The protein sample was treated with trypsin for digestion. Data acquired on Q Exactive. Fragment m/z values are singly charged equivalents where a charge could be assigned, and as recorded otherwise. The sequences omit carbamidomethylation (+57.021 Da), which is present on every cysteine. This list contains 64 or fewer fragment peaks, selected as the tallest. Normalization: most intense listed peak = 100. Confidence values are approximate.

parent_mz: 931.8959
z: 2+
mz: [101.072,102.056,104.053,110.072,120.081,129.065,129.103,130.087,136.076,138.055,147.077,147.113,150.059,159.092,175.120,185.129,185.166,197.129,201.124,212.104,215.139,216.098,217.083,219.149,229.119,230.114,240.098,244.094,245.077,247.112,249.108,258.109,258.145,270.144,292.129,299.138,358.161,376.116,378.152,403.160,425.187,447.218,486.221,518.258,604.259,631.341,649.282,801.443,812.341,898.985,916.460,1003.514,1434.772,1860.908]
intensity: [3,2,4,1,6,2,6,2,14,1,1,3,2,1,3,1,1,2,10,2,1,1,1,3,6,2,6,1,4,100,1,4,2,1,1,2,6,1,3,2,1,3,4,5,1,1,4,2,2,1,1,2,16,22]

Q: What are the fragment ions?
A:
247.112: y2
136.076: immonium Y
201.124: a2
240.098: EQ-18 internal
229.119: b2
358.161: b3
258.109: EQ internal
245.077: DE internal
649.282: b5
486.221: b4
104.053: immonium M
378.152: y3
101.072: immonium Q
102.056: immonium E
230.114: TQ internal
812.341: b6
212.104: TQ-18 internal
150.059: y1
292.129: QY internal
376.116: DEM internal
217.083: DE-28 internal

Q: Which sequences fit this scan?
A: DIEQYYSTQIDEMPM (confidence 99%)

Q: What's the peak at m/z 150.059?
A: Ion y1 is the peak at m/z 150.059: the last residue (M), charge 1+.

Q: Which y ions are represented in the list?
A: y1, y2 and y3.